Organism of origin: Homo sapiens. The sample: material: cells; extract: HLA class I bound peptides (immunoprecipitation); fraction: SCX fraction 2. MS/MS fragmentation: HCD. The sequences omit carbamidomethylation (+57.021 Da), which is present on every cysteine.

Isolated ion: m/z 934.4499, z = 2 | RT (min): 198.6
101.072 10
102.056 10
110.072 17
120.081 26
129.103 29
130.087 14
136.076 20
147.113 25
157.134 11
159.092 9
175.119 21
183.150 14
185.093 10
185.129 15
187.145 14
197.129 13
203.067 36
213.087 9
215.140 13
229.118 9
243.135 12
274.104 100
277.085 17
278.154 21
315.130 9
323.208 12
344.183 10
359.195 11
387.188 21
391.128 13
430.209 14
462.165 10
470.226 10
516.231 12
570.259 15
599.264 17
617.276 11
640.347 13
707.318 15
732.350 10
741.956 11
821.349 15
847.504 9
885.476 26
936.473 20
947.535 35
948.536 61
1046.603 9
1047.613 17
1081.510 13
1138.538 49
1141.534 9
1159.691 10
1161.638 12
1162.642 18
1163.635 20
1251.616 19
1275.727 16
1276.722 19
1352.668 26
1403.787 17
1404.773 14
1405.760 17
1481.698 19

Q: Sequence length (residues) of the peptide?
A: Peptide length = 16 residues.

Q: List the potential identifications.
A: SDALETLGFLNHYQ[Deamidated]MK
Match probability: 99%

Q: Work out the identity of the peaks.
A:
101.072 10 unknown
102.056 10 immonium E
110.072 17 immonium H
120.081 26 immonium F
129.103 29 y1-H2O
130.087 14 y1-NH3
136.076 20 immonium Y
147.113 25 y1
157.134 11 int. AL-CO
159.092 9 unknown
175.119 21 unknown
183.150 14 unknown
185.093 10 unknown
185.129 15 int. AL
187.145 14 int. TL-CO
197.129 13 int. TL-H2O
203.067 36 b2
213.087 9 unknown
215.140 13 int. TL
229.118 9 unknown
243.135 12 int. LE
274.104 100 b3
277.085 17 unknown
278.154 21 y2
315.130 9 unknown
323.208 12 unknown
344.183 10 int. LET
359.195 11 a4
387.188 21 b4
391.128 13 unknown
430.209 14 unknown
462.165 10 unknown
470.226 10 unknown
516.231 12 b5
570.259 15 y4
599.264 17 b6-H2O
617.276 11 b6
640.347 13 unknown
707.318 15 y5
732.350 10 y12-H2O++
741.956 11 unknown
821.349 15 unknown
847.504 9 unknown
885.476 26 unknown
936.473 20 unknown
947.535 35 unknown
948.536 61 unknown
1046.603 9 unknown
1047.613 17 unknown
1081.510 13 y8
1138.538 49 y9
1141.534 9 unknown
1159.691 10 unknown
1161.638 12 unknown
1162.642 18 unknown
1163.635 20 unknown
1251.616 19 y10
1275.727 16 unknown
1276.722 19 unknown
1352.668 26 y11
1403.787 17 unknown
1404.773 14 unknown
1405.760 17 unknown
1481.698 19 y12

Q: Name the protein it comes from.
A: Heterogeneous nuclear ribonucleoprotein L (HNRNPL, P14866), residues 553 to 568.

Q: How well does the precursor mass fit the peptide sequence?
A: The calculated m/z comes out at 934.4484, for an error of +1.6 ppm.

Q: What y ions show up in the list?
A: y1, y2, y4, y5, y8, y9, y10, y11 and y12.